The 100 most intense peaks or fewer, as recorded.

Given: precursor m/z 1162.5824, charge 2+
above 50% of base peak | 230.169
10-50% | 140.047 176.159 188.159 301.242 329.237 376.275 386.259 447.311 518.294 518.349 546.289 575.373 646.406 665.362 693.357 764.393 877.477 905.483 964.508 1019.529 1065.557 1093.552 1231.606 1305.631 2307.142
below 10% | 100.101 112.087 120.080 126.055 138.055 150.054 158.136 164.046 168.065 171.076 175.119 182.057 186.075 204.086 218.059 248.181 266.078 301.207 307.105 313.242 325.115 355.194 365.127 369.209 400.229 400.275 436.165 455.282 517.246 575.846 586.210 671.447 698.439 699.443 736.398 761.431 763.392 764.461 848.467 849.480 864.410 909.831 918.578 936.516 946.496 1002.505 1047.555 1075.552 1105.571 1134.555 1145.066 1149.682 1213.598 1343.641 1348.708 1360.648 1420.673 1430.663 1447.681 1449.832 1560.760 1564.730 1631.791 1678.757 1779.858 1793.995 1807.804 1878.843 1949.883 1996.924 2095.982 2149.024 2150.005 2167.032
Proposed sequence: [+229.1629]-VGC[+57.0215]FALSEPDNGSDAGAAK[+229.1629] - 99%
Modified residues: a TMT 6/10/11-plex tag on the N-terminus, carbamidomethylation on C3 and a TMT 6/10/11-plex tag on K19 | Chemical formula: C93[13C]8H160N24[15N]2O34S | Error: -0.8 ppm | Intensity explained: 72% | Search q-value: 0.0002 | From protein: Short-chain specific acyl-CoA dehydrogenase, mitochondrial (NEMVEDRAFT_v1g179716, A7RMA8) | Taxon: Nematostella vectensis
Marked peaks: 376.275 = y1 +K[+229.1629] | 447.311 = y2 +A | 518.349 = y3 +A | 575.373 = y4 +G | 646.406 = y5 +A | 761.431 = y6 +D | 848.467 = y7 +S | 905.483 = y8 +G | 1019.529 = y9 +N | 1134.555 = y10 +D | 1231.606 = y11 +P | 1360.648 = y12 +E | 1447.681 = y13 +S | 1560.760 = y14 +L | 1631.791 = y15 +A | 329.237 = b1 +[+229.1629]-V | 386.259 = b2 +G | 546.289 = b3 +C[+57.0215] | 693.357 = b4 +F | 764.393 = b5 +A | 877.477 = b6 +L | 964.508 = b7 +S | 1093.552 = b8 +E | 1305.631 = b10 +PD | 1678.757 = b14 | 1002.505 = y9-NH3 | 1213.598 = y11-H2O | 1430.663 = y13-NH3 | 946.496 = b7-H2O | 301.242 = a1 | 518.294 = a3 | 665.362 = a4 | 736.398 = a5 | 849.480 = a6 | 936.516 = a7 | 1065.557 = a8 | 218.059 = internal GC[+57.0215] | 365.127 = internal GC[+57.0215]F | 436.165 = internal GC[+57.0215]FA | 586.210 = internal PDNGSD | 120.080 = immonium F | 230.169 = cleaved tag

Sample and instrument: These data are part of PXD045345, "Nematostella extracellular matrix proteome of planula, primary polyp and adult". Species: Nematostella vectensis. The sample: material: decellularized mesoglea (extracellular matrix). enzyme=trypsin. The mass spectrometer was Q Exactive.